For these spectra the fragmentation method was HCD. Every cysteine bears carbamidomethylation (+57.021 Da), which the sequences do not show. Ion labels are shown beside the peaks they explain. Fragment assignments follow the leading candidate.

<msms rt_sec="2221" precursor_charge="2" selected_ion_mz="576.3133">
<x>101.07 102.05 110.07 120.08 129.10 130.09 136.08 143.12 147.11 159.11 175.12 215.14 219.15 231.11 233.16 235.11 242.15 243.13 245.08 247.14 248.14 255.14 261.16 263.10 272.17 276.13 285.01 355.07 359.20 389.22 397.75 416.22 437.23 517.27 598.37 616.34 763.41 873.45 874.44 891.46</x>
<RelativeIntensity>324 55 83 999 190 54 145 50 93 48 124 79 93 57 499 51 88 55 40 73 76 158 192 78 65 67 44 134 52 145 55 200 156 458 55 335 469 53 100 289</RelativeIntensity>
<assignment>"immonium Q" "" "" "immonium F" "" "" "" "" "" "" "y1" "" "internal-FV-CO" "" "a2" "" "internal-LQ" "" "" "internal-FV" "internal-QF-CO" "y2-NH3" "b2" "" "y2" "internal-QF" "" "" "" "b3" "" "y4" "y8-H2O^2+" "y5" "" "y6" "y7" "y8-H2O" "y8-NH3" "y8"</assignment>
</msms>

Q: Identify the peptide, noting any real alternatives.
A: FLQFVTGSPR
Posterior probability: 99%

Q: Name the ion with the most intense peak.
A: The peak at m/z 120.08 is the ion immonium F, which here means the immonium ion of phenylalanine.

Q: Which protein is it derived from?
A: E3 ubiquitin-protein ligase TRIP12 (TRIP12, Q14669), residues 1914 to 1923.